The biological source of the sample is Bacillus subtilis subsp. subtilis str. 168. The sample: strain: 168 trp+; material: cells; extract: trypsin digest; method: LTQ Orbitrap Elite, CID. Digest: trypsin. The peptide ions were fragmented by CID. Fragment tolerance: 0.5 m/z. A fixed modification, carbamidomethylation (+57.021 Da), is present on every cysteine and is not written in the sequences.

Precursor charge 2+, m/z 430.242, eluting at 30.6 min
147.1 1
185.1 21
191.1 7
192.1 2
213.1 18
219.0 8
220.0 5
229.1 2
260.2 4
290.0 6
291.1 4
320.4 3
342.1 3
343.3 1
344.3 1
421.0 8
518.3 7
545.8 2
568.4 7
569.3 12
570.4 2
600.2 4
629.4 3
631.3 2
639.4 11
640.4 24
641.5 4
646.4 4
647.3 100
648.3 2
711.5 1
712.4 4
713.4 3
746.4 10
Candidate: IVEEEIK
Certainty: confident, 98%
Molecular formula: C38H66N8O14
Backbone bonds with an ion: 5 of 6
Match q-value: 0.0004
Species: Bacillus subtilis
Neutral mass: 858.469 Da
Residues the ladder does not order: none
Labelled peaks:
mz,ion
647.3,y5
185.1,a2
213.1,b2
746.4,y6
421.0,parent-H2O++
518.3,y4
260.2,y2
600.2,b5
713.4,b6
342.1,b3
629.4,y5-H2O
648.3,y5 isotope
147.1,y1